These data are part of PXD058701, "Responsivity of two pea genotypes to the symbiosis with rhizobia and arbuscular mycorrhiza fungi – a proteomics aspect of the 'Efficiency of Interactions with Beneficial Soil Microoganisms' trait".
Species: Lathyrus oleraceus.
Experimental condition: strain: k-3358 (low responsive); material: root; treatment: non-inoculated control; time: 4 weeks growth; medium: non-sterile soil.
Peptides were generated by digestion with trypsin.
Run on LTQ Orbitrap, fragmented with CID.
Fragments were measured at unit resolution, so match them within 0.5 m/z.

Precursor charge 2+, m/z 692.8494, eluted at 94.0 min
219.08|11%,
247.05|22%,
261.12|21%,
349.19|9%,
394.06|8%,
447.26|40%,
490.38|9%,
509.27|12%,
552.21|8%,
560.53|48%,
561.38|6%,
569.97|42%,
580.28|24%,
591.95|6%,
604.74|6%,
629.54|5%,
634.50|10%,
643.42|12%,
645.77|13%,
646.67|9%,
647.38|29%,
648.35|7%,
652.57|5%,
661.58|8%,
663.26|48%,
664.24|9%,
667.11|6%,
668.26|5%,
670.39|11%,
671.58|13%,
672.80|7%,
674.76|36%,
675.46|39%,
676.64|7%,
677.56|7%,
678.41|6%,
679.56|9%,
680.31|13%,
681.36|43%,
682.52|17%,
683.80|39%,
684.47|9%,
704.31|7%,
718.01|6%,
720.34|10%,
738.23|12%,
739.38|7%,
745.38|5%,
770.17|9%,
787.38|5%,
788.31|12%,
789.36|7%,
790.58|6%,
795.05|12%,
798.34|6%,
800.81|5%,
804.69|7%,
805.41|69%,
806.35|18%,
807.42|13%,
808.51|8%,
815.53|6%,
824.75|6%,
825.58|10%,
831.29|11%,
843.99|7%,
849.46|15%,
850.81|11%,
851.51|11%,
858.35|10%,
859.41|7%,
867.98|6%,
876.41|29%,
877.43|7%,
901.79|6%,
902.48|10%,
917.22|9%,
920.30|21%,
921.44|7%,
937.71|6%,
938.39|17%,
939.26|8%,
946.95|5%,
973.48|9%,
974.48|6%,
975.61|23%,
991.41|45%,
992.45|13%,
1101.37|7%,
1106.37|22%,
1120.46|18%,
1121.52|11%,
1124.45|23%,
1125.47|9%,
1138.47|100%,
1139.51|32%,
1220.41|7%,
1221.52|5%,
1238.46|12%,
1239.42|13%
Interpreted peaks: {"261.12": "y2 +NK", "447.26": "y3 +W", "647.38": "y5 +SL", "704.31": "y6 +G", "805.41": "y7 +T", "876.41": "y8 +A", "991.41": "y9 +D", "1138.47": "y10 +F", "569.97": "y10++", "643.42": "y11++ +F", "247.05": "b2 +VF", "509.27": "b4 +FD", "580.28": "b5 +A", "681.36": "b6 +T", "738.23": "b7 +G", "938.39": "b9 +SL", "1124.45": "b10 +W", "1238.46": "b11 +N", "787.38": "y7-H2O", "973.48": "y9-H2O", "663.26": "b6-H2O", "720.34": "b7-H2O", "219.08": "a2", "552.21": "a5", "683.80": "p-H2O++", "648.35": "y5 isotope", "664.24": "b6-H2O isotope", "682.52": "b6 isotope", "739.38": "b7 isotope", "806.35": "y7 isotope", "877.43": "y8 isotope", "939.26": "b9 isotope", "992.45": "y9 isotope", "1125.47": "b10 isotope", "1139.51": "y10 isotope"}
Possible identities:
  VFFDATGSLWNK, 0.99
PTMs: none
Monoisotopic mass: 1383.6823 Da
Precursor error: +1.4 ppm
Explained intensity: 54%
Bonds covered: 10 of 11
Protein's organism: Pisum sativum